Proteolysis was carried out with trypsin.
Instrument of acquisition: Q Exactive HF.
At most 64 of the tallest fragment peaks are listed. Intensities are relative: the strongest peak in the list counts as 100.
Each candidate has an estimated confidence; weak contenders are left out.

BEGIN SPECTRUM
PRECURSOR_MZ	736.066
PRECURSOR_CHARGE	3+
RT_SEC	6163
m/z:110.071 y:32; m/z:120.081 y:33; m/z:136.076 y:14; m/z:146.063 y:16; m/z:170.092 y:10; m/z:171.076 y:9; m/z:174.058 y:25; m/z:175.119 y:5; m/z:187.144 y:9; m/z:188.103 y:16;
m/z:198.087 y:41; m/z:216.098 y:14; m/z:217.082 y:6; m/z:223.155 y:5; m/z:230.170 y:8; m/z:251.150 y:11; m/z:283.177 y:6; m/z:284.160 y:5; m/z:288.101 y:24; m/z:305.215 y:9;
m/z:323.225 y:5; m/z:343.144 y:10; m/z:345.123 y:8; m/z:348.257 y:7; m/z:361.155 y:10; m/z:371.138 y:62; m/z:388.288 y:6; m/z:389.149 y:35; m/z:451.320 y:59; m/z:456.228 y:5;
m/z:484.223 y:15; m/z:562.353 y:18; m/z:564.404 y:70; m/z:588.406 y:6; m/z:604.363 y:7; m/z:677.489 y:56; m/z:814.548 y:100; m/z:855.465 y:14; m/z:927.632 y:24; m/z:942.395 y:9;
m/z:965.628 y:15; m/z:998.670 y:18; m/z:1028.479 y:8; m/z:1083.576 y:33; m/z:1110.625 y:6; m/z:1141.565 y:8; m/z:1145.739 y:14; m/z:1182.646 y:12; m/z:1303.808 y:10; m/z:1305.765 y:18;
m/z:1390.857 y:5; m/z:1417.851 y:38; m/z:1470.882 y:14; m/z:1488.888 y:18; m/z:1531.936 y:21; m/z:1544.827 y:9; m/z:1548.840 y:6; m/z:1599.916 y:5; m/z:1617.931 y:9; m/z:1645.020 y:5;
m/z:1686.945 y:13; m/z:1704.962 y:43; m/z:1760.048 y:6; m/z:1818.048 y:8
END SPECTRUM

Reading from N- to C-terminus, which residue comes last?
Lysine (K)

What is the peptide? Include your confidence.
(+42.01)-MNTLSEANGTFAIHLLK(+304.21)
Match probability: 0.99

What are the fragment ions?
y4 (814.548) | y2 (564.404) | b3-H2O (371.138) | y1 (451.320) | y3 (677.489) | y13 (1704.962) | NT-H2O internal (198.087) | y10 (1417.851) | b3 (389.149) | imm(F) (120.081) | imm(H) (110.071) | b1 (174.058) | y5 (927.632) | b2 (288.101) | y6 (998.670) | y11 (1488.888) | a1 (146.063) | NT-CO internal (188.103) | b4-H2O (484.223) | y11-H2O (1470.882) | y7 (1145.739) | NT internal (216.098) | y13-H2O (1686.945) | IH internal (251.150) | a3 (361.155) | y9 (1303.808) | b9-H2O (942.395) | tag ion (305.215) | y12 (1617.931) | y14 (1818.048) | SE internal (217.082) | y12-H2O (1599.916) | IH-CO internal (223.155)

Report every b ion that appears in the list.
b1, b2 and b3.